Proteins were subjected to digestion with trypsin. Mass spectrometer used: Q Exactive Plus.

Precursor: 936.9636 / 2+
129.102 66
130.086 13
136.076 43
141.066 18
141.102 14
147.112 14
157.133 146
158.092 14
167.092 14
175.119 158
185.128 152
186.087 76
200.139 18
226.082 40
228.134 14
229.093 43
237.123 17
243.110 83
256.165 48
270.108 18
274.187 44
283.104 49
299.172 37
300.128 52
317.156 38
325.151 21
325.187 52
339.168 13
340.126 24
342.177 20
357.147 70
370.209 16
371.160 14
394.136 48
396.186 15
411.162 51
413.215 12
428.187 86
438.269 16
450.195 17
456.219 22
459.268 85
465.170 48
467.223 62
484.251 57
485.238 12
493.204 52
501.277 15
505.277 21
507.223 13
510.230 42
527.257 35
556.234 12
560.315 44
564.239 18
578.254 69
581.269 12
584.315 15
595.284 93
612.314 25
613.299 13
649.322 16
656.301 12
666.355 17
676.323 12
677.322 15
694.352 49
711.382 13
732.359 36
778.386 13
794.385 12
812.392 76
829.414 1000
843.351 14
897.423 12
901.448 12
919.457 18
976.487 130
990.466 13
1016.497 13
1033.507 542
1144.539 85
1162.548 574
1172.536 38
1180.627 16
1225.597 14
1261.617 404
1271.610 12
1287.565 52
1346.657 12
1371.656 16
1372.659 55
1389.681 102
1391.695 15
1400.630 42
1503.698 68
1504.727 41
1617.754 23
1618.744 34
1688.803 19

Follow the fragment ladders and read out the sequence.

The precursor ion (m/z 936.9636, charge 2+) has a neutral mass of 1871.913 Da.

y ladder (C-terminus first), start = water + proton (19.018):
y1 175.119: +156.101 = R
y2 274.187: +99.068 = V
y4 459.268: +185.081 = perhaps A + N, or G + Q (order unknown)
y5 560.315: +101.047 = T
y6 732.359: +172.044 = D(+57.02)
y7 829.414: +97.055 = P
y8 976.487: +147.073 = F
y9 1033.507: +57.020 = G
y10 1162.548: +129.041 = E
y11 1261.617: +99.069 = V
y12 1389.681: +128.064 = Q
y14 1617.754: +228.073 = maybe N + N
y15 1688.803: +71.049 = A
Gap between the last y ion and the whole peptide (MH+): 184.12 = perhaps A + L/I (order unknown)

The b ladder begins at 1.007 (a proton) and is read from the N-terminus:
b2 185.128: +184.121 = perhaps A + L/I (order unknown)
b3 256.165: +71.037 = A
b4 370.209: +114.044 = N
b5 484.251: +114.042 = N
b6 612.314: +128.063 = Q
b7 711.382: +99.068 = V

Result: (184.121 Da)ANNQVEGFPD(+57.02)T(185.081 Da)VR, incomplete where a mass is shown.

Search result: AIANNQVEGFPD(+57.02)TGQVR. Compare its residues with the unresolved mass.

AI accounts for the 184.121 gap (calc. 184.121).
GQ accounts for the 185.081 gap (calc. 185.080).
Its calculated mass is 1871.913 Da, and the precursor gives 1871.913.

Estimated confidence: 90%
Labelled peaks: 157.13 = a2, 158.09 = y1-NH3, 175.12 = y1, 185.13 = b2, 186.09 = int. AN, 200.14 = int. QV-CO, 228.13 = int. QV, 229.09 = int. NN, 243.11 = int. NQ, 256.17 = b3, 270.11 = int. PD(+57.02), 274.19 = y2, 299.17 = int. IAN, 300.13 = int. ANN, 342.18 = int. NQV, 370.21 = b4, 413.22 = int. IANN, 428.19 = int. ANNQ, 456.22 = int. NNQV, 459.27 = y4, 467.22 = b5-NH3, 484.25 = b5, 556.23 = int. PD(+57.02)TGQ, 560.32 = y5, 584.32 = a6, 595.28 = b6-NH3, 612.31 = b6, 694.35 = b7-NH3, 711.38 = b7, 732.36 = y6, 812.39 = y7-NH3, 829.41 = y7, 901.45 = y16^2, 976.49 = y8, 1033.51 = y9, 1144.54 = y10-H2O, 1162.55 = y10, 1261.62 = y11, 1371.66 = y12-H2O, 1372.66 = y12-NH3, 1389.68 = y12, 1503.70 = y13, 1617.75 = y14, 1618.74 = y14+i, 1688.80 = y15